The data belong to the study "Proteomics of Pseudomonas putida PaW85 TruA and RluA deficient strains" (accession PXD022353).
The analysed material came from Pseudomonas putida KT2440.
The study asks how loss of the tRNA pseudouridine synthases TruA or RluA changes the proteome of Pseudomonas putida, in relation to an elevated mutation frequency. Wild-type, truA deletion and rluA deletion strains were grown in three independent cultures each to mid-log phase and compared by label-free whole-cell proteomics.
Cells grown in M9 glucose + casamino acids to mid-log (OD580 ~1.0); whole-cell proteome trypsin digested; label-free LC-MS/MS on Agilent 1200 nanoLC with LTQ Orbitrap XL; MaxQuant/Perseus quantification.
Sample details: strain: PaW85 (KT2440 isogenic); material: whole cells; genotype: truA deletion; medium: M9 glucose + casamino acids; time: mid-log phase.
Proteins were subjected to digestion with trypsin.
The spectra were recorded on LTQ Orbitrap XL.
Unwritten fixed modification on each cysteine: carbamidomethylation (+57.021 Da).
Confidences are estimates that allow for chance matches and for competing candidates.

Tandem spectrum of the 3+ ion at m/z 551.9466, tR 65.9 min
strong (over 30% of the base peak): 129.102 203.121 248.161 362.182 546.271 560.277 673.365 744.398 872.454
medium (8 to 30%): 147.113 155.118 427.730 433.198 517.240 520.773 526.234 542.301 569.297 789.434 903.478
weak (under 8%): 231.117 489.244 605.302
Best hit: (-17.03)-QYKNPHNGEIIETK (prob. 0.98)
Calculated monoisotopic mass: 1652.8158 Da
Matched intensity: 40%
Bond coverage: 7 of 13
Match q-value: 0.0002
Source protein: Transcriptional regulator MvaT, P16 subunit (PP_3693, Q88GM8)
Location: 83-96
Measured neutral mass: 1652.818 Da
Assigned peaks: 129.102 y1-H2O, 147.113 y1, 248.161 y2, 433.198 b7^2+, 517.240 b4, 520.773 y9^2+, 526.234 b9^2+, 546.271 prec-NH3^3+, 569.297 y10^2+, 789.434 y7, 903.478 y8
Another precursor seems to contribute: VMQALAQEGR (2+), giving 231.117 b2, 489.244 y4, 560.277 y5, 673.365 y6, 744.398 y7, 872.454 y8